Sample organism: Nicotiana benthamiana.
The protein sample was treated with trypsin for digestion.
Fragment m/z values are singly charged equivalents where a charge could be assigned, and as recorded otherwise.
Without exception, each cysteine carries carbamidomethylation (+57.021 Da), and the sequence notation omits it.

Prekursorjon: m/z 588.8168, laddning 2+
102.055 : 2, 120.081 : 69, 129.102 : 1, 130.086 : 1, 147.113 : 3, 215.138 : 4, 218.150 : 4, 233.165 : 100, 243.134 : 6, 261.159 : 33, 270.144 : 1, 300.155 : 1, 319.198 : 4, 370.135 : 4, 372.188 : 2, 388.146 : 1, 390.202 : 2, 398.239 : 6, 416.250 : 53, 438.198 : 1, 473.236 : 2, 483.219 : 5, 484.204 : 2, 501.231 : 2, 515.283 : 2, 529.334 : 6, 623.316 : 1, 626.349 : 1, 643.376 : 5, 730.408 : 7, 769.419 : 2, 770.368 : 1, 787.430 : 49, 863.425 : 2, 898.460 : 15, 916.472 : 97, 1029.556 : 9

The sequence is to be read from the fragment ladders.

The precursor ion at m/z 588.8168 carries charge 2+, so its neutral mass is 1175.619 Da.

y ions in order from the C-terminus, measured from water plus a proton (19.018):
y1 147.113: +128.095 = K
y2 218.150: +71.037 = A
y3 319.198: +101.048 = T
y4 416.250: +97.052 = P
y5 529.334: +113.084 = L/I
y6 643.376: +114.042 = N
y7 730.408: +87.032 = S
y8 787.430: +57.022 = G
y9 916.472: +129.042 = E
y10 1029.556: +113.084 = L/I
Interval from the last y ion to the full peptide (MH+): 147.07 = F

Series: b; read from: N-terminus; start: a proton (1.007):
b2 261.159: +260.152 = maybe F + L/I; order not shown
b3 390.202: +129.043 = E

The match is FLEGSNLPTAK (calculated mass 1175.619 Da). The steps do not tell L from I, so the letters chosen there are not shown by the ladders.

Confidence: 99%
Annotation:
mz,ion
102.055,immonium E
120.081,immonium F
129.102,y1-18
130.086,y1-17
147.113,y1
215.138,internal LE-28
218.150,y2
233.165,a2
243.134,internal LE
261.159,b2
270.144,internal PTA
300.155,internal LEG
319.198,y3
372.188,b3-18
388.146,internal EGSN
390.202,b3
398.239,y4-18
416.250,y4
515.283,y10^2+
529.334,y5
626.349,y6-17
643.376,y6
730.408,y7
769.419,y8-18
787.430,y8
898.460,y9-18
916.472,y9
1029.556,y10